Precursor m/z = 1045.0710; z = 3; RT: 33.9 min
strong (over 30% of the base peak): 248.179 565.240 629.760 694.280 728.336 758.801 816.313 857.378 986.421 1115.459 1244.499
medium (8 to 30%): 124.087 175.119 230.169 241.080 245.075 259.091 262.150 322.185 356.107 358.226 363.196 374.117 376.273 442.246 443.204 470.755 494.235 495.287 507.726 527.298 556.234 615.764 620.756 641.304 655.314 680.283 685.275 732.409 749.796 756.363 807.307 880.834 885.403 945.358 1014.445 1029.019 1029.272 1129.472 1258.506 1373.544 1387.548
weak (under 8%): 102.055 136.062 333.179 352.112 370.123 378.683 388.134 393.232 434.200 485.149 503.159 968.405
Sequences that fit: {"[TMT6plex]-QHC[Carbamidomethyl]TEEDEEEDEEEEEESFMTSR": 0.99}
Elemental formula: C121[13C]4H186N31[15N]O58S2 | Theoretical neutral mass: 3132.2135 Da | Precursor error: -7.1 ppm | Bonds covered: 22 of 22 | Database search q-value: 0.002 | Protein match: Serine/threonine-protein phosphatase 4 regulatory subunit 2 (PPP4R2, Q9NY27) | Protein positions: 294-316 | Protein's organism: Homo sapiens | Residues the ladder does not order: none
Ion assignments:
- imm. E, 102.055
- y1, 175.119
- tag ion, 230.169
- internal EE-H2O, 241.080
- internal ED, 245.075
- internal EE, 259.091
- y2, 262.150
- internal EED-H2O, 356.107
- b1, 358.226
- y3, 363.196
- internal EEE-H2O, 370.123
- internal EED, 374.117
- b4++, 378.683
- internal EEE, 388.134
- b5-H2O++, 434.200
- b5++, 443.204
- y4, 494.235
- b2, 495.287
- internal EEDE, 503.159
- b6++, 507.726
- b7-H2O++, 556.234
- b7++, 565.240
- b8-H2O++, 620.756
- b8++, 629.760
- y5, 641.304
- b3, 655.314
- b9-H2O++, 685.275
- b9++, 694.280
- y6, 728.336
- b10-H2O++, 749.796
- b4, 756.363
- b10++, 758.801
- b11-H2O++, 807.307
- b11++, 816.313
- y7, 857.378
- b12++, 880.834
- b5, 885.403
- b13++, 945.358
- y8-H2O, 968.405
- y8, 986.421
- b6, 1014.445
- y9, 1115.459
- b7, 1129.472
- y10, 1244.499
- b8, 1258.506
- y11, 1373.544
- b9, 1387.548

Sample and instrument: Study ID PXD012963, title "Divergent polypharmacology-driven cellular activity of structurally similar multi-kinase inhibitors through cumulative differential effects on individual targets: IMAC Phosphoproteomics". This sample is of Homo sapiens origin. Conditions of this sample: strain: NCI-H1155; material: cells; health: lung cancer cell line; dose: 1 µM; time: 3 h; extract: IMAC phosphopeptide enrichment; tmt channels: DMSO vehicle, foretinib, cabozantinib (duplicates each). The protease used was trypsin. Data acquired on Q Exactive.